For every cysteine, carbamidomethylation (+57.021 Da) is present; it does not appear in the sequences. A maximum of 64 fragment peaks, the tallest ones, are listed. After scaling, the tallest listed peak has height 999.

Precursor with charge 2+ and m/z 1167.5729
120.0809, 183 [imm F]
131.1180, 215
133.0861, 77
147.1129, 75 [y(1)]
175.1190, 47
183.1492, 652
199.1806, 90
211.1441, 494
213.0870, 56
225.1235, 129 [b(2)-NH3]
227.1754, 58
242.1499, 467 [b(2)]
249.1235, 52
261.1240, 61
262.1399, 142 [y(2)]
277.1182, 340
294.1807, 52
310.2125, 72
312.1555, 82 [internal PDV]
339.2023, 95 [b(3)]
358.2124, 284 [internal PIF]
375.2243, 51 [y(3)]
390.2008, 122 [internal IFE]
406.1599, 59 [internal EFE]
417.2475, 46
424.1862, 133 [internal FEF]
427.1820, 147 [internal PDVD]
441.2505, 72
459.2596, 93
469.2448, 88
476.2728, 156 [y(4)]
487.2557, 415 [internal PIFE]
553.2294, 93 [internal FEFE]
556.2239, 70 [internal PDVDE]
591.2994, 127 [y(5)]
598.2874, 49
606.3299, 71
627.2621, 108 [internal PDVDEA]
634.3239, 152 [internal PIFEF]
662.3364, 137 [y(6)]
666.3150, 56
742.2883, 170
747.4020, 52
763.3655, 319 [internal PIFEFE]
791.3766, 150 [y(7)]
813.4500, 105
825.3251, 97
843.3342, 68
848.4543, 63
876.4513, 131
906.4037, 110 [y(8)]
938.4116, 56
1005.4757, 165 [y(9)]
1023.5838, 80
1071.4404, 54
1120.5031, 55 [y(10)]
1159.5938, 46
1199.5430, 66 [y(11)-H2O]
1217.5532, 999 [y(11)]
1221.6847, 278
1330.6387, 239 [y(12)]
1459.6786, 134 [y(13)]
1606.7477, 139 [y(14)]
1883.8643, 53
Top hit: LQPIFEFELPDVDEADTIDK (0.99)
Molecular formula: C106H160N22O37
Mass error: -0.1 ppm
Explained intensity: 58%
Bonds covered: 16 of 19
Neutral mass: 2333.131 Da
Residues whose order the peaks leave open: L1-Q2, I4-E6

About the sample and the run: Species in the dataset: Spodoptera frugiperda and Trichoplusia ni. The sample: strain: Sf21; material: cells; extract: tryptic peptides, high pH reversed-phase prefractionated; method: MaxQuant Andromeda peak list, HCD FTMS. The digest was prepared with trypsin. Fragment peaks have been charge-reduced to 1+ wherever their charge could be determined.